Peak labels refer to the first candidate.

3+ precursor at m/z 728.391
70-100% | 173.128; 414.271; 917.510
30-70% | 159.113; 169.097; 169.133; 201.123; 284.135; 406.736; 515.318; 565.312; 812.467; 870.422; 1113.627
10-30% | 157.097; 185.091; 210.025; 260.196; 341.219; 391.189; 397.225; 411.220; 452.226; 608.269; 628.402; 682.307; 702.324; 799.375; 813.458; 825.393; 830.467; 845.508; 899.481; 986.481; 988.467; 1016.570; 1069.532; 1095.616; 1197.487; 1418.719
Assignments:
260.196  y2+
159.113  y3++
414.271  y4+
515.318  y5+
628.402  y6+
917.510  y8+
1016.570  y9+
1113.627  y10+
1418.719  y13+
201.123  b2+
812.467  y7-H2O+
813.458  y7-NH3+
406.736  y7-H2O++
1095.616  y10-H2O+
173.128  a2+
169.097  int PA
397.225  int PWL
452.226  int PAPW
565.312  int PAPWL
702.324  int PWLSM[Oxidation]A
Candidates, best first: {"SLPAPWLSM[Oxidation]APVSW[Oxidation]ITPGLK": "low, 60%", "SLPAPW[Oxidation]LSMAPVSW[Oxidation]ITPGLK": "very low, 10%"}

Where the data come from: The analysed material came from Homo sapiens. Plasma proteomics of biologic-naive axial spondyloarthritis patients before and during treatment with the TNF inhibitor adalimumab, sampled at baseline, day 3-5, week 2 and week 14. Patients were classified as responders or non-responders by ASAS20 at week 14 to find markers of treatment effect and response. Plasma depleted of six abundant proteins (Hu6 affinity cartridge), short SDS-PAGE migration, single band excised, trypsin digestion, label-free LC-MS/MS on Q Exactive HF. Sample conditions: material: depleted plasma; treatment: adalimumab; clinical group: axial spondyloarthritis, non-responder. The enzyme used for digestion was trypsin. These spectra were measured on Q Exactive HF.